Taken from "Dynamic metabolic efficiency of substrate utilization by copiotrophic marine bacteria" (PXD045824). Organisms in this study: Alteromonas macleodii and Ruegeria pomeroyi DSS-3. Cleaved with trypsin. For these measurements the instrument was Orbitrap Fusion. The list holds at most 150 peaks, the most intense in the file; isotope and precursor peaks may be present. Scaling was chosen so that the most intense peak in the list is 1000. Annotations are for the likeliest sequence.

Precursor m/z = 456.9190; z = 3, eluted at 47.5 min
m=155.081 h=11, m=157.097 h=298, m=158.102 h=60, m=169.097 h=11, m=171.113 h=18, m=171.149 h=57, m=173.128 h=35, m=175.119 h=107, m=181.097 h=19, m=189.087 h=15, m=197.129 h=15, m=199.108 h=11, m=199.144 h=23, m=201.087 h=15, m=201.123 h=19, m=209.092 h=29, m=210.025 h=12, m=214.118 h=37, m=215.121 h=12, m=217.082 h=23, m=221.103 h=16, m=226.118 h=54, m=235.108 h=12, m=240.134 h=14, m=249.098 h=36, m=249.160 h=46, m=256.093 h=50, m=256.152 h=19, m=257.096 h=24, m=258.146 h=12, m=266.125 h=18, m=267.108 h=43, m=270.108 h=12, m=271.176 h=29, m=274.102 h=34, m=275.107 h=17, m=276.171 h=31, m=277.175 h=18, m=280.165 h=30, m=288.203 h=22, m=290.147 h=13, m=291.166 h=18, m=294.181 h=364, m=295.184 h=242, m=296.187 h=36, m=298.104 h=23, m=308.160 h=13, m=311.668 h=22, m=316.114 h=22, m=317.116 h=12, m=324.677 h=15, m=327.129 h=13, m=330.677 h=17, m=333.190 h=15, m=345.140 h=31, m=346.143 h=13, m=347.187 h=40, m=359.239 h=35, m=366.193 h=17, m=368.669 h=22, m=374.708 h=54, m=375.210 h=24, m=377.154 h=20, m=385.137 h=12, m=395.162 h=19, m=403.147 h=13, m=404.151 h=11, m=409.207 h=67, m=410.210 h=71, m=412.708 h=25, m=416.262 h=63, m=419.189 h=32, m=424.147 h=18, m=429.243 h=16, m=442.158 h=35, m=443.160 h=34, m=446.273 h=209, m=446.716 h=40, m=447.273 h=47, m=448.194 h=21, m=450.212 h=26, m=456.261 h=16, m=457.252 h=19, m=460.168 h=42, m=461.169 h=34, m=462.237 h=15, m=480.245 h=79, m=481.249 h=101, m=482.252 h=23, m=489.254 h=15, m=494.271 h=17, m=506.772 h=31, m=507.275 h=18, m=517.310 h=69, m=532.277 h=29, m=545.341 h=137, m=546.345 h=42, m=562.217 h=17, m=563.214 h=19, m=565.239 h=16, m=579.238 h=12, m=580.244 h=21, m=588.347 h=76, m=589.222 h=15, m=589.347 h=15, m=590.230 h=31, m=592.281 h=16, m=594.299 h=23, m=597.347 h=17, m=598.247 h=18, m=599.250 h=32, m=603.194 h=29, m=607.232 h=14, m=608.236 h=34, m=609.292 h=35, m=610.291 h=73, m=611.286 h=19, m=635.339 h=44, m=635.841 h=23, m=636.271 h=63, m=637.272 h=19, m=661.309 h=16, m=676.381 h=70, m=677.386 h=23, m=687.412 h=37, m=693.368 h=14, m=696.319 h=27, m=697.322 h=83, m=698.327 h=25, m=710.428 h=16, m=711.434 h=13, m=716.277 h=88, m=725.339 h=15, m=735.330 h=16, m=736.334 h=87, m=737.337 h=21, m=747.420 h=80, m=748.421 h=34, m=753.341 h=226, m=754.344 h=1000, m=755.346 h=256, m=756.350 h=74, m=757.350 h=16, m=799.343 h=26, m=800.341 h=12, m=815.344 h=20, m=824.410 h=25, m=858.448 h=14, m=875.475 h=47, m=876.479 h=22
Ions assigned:
175.119,y1 +R
288.203,y2 +L
359.239,y3 +A
446.273,y4 +S
545.341,y5 +V
676.381,y6 +M
747.420,y7 +A
875.475,y8 +Q
506.772,y9++ +H
635.339,y11++ +KE
494.271,b4
311.668,b5++ +Q
693.368,b6 +A
347.187,b6++
824.410,b7 +M
412.708,b7++
271.176,y2-NH3
429.243,y4-NH3
858.448,y8-NH3
532.277,b10-H2O++
447.273,y4 M+1
507.275,y9++ M+1
546.345,y5 M+1
635.841,y11++ M+1
677.386,y6 M+1
748.421,y7 M+1
876.479,y8 M+1
Assignment: VKEHQAMVSALR - 0.99
Calculated monoisotopic mass: 1367.7344 Da
Precursor error: +0.6 ppm
Bond coverage: 10 of 11
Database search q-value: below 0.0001
From protein: Sec translocon accessory complex subunit YajC (yajC, Q5LR10)
Protein's organism: Ruegeria pomeroyi